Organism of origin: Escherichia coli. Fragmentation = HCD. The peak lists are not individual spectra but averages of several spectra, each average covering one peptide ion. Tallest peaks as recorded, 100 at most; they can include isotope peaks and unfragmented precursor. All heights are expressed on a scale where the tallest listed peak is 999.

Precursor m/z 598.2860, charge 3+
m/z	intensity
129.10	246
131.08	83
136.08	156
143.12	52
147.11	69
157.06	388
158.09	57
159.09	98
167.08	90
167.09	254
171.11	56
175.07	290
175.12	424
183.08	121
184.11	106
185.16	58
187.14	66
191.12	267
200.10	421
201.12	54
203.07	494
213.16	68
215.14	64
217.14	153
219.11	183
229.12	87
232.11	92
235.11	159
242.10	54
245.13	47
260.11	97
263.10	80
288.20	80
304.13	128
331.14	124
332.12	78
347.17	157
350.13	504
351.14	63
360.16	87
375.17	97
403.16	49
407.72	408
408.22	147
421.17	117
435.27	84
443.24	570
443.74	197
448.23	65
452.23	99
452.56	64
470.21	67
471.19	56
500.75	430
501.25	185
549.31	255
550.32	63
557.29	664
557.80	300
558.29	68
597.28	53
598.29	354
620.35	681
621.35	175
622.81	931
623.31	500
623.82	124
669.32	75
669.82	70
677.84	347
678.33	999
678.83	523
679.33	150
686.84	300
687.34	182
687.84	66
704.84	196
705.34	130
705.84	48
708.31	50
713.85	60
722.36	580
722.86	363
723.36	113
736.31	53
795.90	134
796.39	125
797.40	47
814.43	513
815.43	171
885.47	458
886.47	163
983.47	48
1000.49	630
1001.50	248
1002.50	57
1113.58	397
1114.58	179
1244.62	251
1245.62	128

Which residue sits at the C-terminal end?
Arginine, written R.

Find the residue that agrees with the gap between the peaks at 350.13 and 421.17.
The step is 71.04; alanine (A) has residue mass 71.04 and matches it.

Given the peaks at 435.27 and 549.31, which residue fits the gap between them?
The spacing comes out at 114.04. That corresponds to asparagine (N), residue mass 114.04.

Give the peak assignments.
* 175.12 = y1+ +R
* 288.20 = y2+ +L
* 435.27 = y3+ +F
* 549.31 = y4+ +N
* 620.35 = y5+ +A
* 814.43 = y6+ +H(cam)
* 407.72 = y6++
* 885.47 = y7+ +A
* 443.24 = y7++
* 1000.49 = y8+ +D
* 500.75 = y8++
* 1113.58 = y9+ +L
* 557.29 = y9++
* 1244.62 = y10+ +M
* 622.81 = y10++
* 686.84 = y11++ +Q
* 722.36 = y12++ +A
* 795.90 = y13++ +F
* 203.07 = b2+ +SD
* 350.13 = b3+ +F
* 421.17 = b4+ +A
* 158.09 = y1-NH3+
* 983.47 = y8-NH3+
* 677.84 = y11-H2O++
* 678.33 = y11-NH3++
* 713.85 = y12-NH3++
* 332.12 = b3-H2O+
* 403.16 = b4-H2O+
* 175.07 = a2+
* 598.29 = p+++
* 191.12 = int. FA-CO
* 200.10 = int. AQ
* 201.12 = int. LD-CO
* 217.14 = int. ML-CO
* 219.11 = int. FA
* 229.12 = int. LD
* 232.11 = int. QM-CO
* 235.11 = int. DF-CO
* 245.13 = int. ML
* 260.11 = int. QM
* 263.10 = int. DF
* 331.14 = int. AQM
* 347.17 = int. FAQ
* 360.16 = int. MLD
* 351.14 = b3+ M+1
* 408.22 = y6++ M+1
* 443.74 = y7++ M+1
* 501.25 = y8++ M+1
* 550.32 = y4+ M+1
* 557.80 = y9++ M+1
* 558.29 = y9++ M+2
* 621.35 = y5+ M+1
* 623.31 = y10++ M+1
* 623.82 = y10++ M+2
* 678.83 = y11-NH3++ M+1
* 679.33 = y11-NH3++ M+2
* 687.34 = y11++ M+1
* 687.84 = y11++ M+2
* 722.86 = y12++ M+1
* 723.36 = y12++ M+2
* 796.39 = y13++ M+1
* 815.43 = y6+ M+1
* 886.47 = y7+ M+1
* 1001.50 = y8+ M+1
* 1002.50 = y8+ M+2
* 1114.58 = y9+ M+1
* 1245.62 = y10+ M+1

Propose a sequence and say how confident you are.
SDFAQMLDAH(cam)ANFLR
Conf.: 0.99

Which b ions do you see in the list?
b2, b3 and b4.

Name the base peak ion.
At m/z 678.33 the ion is y11-NH3++, which denotes the last 11 residues (QMLDAHANFLR), charge 2+ after loss of ammonia.